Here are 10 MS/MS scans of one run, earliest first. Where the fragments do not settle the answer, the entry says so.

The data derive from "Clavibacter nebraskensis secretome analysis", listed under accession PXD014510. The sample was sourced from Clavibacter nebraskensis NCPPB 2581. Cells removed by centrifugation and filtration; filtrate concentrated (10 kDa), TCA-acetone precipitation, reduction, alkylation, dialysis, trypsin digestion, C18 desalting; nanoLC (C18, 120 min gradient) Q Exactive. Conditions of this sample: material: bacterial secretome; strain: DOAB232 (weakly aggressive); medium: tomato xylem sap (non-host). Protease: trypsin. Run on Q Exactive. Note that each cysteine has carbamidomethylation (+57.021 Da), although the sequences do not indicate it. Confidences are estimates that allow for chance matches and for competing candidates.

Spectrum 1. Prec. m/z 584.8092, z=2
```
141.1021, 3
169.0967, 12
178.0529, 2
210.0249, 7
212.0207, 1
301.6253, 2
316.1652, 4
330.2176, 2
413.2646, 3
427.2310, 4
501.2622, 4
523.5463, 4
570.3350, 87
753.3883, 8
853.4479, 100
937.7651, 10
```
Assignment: PAFPADPAVQR - moderate
Fragment assignments:
ion	m/z
a2+	141.1021
b2+	169.0967
b3+	316.1652
y8++	427.2310
y5+	570.3350
y8+	853.4479

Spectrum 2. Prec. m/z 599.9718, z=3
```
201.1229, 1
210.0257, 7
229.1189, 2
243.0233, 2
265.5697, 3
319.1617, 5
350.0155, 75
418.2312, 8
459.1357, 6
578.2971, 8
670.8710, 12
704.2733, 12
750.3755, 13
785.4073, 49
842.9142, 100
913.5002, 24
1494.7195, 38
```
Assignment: IDDNGN(deam)RVPLDVAVGDK - weak or IDDN(deam)GNRVPLDVAVGDK - weak
These differ only in where the modification sits.
Organism: Clavibacter nebraskensis
Fragment assignments, taking the likeliest candidate:
ion	m/z
a2+	201.1229
b2+	229.1189
y3+	319.1617
y4+	418.2312
y13++	670.8710
y15++	785.4073
y16++	842.9142
y9+	913.5002

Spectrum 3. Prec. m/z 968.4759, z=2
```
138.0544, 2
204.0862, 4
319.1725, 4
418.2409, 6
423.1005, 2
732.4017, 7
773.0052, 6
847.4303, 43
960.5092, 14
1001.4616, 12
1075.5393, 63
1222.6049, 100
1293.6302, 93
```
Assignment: TIGAGDQAFDIDTNVVSGR - strong
Elemental formula: C81H130N24O31
Calculated mass: 1934.9334 Da
Bond coverage: 8 of 18
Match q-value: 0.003
Organism: Clavibacter nebraskensis
Fragment assignments:
ion	m/z
y3+	319.1725
y4+	418.2409
y7+	732.4017
y8+	847.4303
y9+	960.5092
y10+	1075.5393
y11+	1222.6049
y12+	1293.6302

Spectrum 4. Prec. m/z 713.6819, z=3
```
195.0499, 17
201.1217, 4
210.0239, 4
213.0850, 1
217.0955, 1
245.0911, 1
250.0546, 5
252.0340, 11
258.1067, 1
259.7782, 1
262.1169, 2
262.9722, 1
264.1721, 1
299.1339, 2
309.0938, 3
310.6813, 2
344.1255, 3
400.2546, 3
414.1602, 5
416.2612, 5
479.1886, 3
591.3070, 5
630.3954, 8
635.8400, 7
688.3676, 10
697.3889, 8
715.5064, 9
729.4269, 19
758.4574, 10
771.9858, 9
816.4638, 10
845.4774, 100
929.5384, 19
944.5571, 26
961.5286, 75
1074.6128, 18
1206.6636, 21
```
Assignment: FNPSGGDCVNFVSQTLIQR - strong
Elemental formula: C92H143N27O30S
Calculated mass: 2138.0215 Da
Bond coverage: 6 of 18
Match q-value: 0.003
Organism: Clavibacter nebraskensis
Fragment assignments:
ion	m/z
b2-NH3+	245.0911
b2+	262.1169
int. NPS	299.1339
int. PSGGD	414.1602
y3+	416.2612
y5+	630.3954
y6+	758.4574
y7+	845.4774
y8+	944.5571
y9-NH3+	1074.6128

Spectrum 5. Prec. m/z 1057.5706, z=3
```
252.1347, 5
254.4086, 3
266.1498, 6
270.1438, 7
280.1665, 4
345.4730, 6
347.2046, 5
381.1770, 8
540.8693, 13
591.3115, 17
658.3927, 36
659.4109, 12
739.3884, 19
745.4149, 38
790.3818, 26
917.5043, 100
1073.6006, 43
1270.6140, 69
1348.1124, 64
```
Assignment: VTPAVAGSALAVQVTATASDGQTGVATSPTITAR isolated at M+1 - weak
Fragment assignments:
ion	m/z
int. TPA-H2O	252.1347
int. TPA	270.1438
b3-H2O+	280.1665
y3+	347.2046
y6+	658.3927
y7+	745.4149
y9+	917.5043
y11+	1073.6006

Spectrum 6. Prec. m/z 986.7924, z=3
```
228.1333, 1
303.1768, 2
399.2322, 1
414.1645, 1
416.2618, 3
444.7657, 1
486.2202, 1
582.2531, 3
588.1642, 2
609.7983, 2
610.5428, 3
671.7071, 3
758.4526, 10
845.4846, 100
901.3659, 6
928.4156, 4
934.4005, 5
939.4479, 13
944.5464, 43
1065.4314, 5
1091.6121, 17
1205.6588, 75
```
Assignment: NLEEYGNFNPSGGDCVNFVSQTLIQR - strong
Elemental formula: C127H192N36O44S
Calculated mass: 2957.3614 Da
Bond coverage: 10 of 25
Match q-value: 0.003
Organism: Clavibacter nebraskensis
Fragment assignments:
ion	m/z
b2+	228.1333
y2+	303.1768
y3-NH3+	399.2322
y3+	416.2618
b4+	486.2202
y6+	758.4526
y7+	845.4846
y17++	939.4479
y8+	944.5464
y9+	1091.6121
y10+	1205.6588

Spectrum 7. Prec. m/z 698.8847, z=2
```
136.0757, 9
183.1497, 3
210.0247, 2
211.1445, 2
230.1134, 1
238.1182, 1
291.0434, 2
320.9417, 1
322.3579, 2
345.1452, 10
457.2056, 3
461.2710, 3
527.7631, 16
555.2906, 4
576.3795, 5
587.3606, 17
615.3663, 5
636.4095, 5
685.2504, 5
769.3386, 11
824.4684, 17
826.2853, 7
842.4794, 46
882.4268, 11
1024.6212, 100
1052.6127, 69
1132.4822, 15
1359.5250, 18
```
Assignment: RLGFLPGTPIYY - moderate
Fragment assignments:
ion	m/z
imm. Y	136.0757
y2+	345.1452
b9-H2O++	461.2710
b5+	587.3606
b8-H2O+	824.4684
b8+	842.4794
a10+	1024.6212
b10+	1052.6127

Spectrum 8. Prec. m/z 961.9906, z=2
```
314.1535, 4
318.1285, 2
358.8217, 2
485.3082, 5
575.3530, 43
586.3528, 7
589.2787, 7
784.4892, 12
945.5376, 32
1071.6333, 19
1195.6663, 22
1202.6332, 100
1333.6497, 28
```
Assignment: VTMWAMGAEGEALPAFLK isolated at M+1 - weak
Fragment assignments:
ion	m/z
b3-H2O+	314.1535
int. MW	318.1285
y5+	575.3530
b5+	589.2787
y9+	945.5376
y12+	1202.6332

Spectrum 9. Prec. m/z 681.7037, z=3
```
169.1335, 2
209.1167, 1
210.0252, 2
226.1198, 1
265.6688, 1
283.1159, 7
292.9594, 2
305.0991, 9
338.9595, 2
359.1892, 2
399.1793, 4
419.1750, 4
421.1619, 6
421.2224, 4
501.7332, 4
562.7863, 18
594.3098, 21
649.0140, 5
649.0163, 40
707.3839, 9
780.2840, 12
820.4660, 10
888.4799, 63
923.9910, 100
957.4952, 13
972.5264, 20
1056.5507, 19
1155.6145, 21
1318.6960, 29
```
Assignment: VPAGSTLVYVVDILGTSTTK and a sodium ion in place of a proton (+21.982 Da), position not fixed by the fragments - weak
Fragment assignments:
ion	m/z
a2+	169.1335
int. PAG	226.1198
int. GSTL	359.1892
y6+	594.3098
y7+	707.3839
y8+	820.4660
b9+	888.4799
y18++	923.9910
y9+	957.4952
y19++	972.5264
y10+	1056.5507
y11+	1155.6145
y12+	1318.6960

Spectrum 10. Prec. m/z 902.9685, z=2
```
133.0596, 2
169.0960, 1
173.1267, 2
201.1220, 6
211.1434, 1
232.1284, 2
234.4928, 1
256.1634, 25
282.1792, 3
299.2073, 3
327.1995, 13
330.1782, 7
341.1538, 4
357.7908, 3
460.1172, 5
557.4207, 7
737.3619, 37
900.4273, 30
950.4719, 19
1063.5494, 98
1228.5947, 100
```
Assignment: AALAPADGPWLYFVTVN - strong
Elemental formula: C87H125N19O23
Calculated mass: 1803.9196 Da
Bond coverage: 6 of 16
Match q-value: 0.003
Organism: Clavibacter nebraskensis
Fragment assignments:
ion	m/z
y1+	133.0596
int. AP	169.0960
int. VT-CO	173.1267
int. VT	201.1220
y2+	232.1284
b3+	256.1634
int. LAP	282.1792
a4+	299.2073
b4+	327.1995
b10+	950.4719
b11+	1063.5494